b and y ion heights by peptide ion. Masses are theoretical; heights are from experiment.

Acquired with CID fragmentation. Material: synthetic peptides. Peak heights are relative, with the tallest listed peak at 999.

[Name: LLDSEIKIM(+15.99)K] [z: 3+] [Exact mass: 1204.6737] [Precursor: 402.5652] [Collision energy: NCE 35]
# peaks
546.802(220) y9^2+
490.260(999) y8^2+
432.747(50) y7^2+
324.709(80) y5^2+
227.175(80) b2

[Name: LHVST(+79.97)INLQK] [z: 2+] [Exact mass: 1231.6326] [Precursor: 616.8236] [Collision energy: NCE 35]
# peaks
1086.534(110) b9
982.497(569) y8
958.476(70) b8
883.428(320) y7
845.392(70) b7
796.396(50) y6
731.349(130) b6
560.282(390) y9^2+
543.771(30) b9^2+
502.298(430) y4
491.752(10) y8^2+
479.742(40) b8^2+
442.218(50) y7^2+
437.251(50) b4
423.199(10) b7^2+
388.255(90) y3
366.178(20) b6^2+
350.219(440) b3
275.171(60) y2
251.150(999) b2

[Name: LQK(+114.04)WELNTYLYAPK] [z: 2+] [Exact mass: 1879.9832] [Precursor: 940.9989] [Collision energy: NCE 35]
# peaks
1639.848(110) y12
1637.832(190) b12
1566.795(150) b11
1403.732(80) b10
1397.710(619) y11
1290.648(50) b9
1211.631(519) y10
1127.584(30) b8
1082.588(360) y9
1026.537(40) b7
969.504(270) y8
912.494(140) b6
884.457(200) y13^2+
867.946(20) b13^2+
855.461(150) y7
820.428(999) y12^2+
819.420(10) b12^2+
799.410(100) b5
754.413(120) y6
670.367(120) b4
591.350(90) y5
485.256(30) y8^2+
484.288(260) b3
478.266(100) y4
315.203(100) y3

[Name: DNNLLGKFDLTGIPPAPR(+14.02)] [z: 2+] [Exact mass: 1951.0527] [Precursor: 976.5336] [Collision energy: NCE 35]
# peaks
1763.933(70) b17
1666.880(50) b16
1498.790(10) b14
1495.863(70) y14
1401.737(500) b13
1382.779(250) y13
1325.758(80) y12
1288.653(20) b12
1231.632(40) b11
1197.663(320) y11
1130.584(50) b10
1050.594(150) y10
1017.500(70) b9
935.567(210) y9
919.020(170) y17^2+
902.473(90) b8
861.999(70) y16^2+
833.944(50) b16^2+
822.483(120) y8
804.977(60) y15^2+
755.405(50) b7
749.899(20) b14^2+
748.435(70) y14^2+
721.436(120) y7
701.372(10) b13^2+
691.893(20) y13^2+
664.414(40) y6
663.382(20) y12^2+
644.830(30) b12^2+
627.310(30) b6
616.320(20) b11^2+
570.288(30) b5
551.330(999) y5
525.801(10) y10^2+
509.254(10) b9^2+
457.204(60) b4
454.277(30) y4
357.224(10) y3
344.120(20) b3

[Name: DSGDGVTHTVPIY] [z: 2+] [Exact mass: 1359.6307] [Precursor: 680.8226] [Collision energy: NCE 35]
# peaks
1179.564(60) b12
969.427(999) b10
929.509(20) y8
870.359(20) b9
830.441(40) y7
769.311(10) b8
632.252(20) b7
623.309(20) y12^2+
592.334(20) y5
590.286(310) b12^2+
579.793(10) y11^2+
533.744(110) b11^2+
531.205(20) b6
485.217(20) b10^2+
392.218(529) y3
295.165(20) y2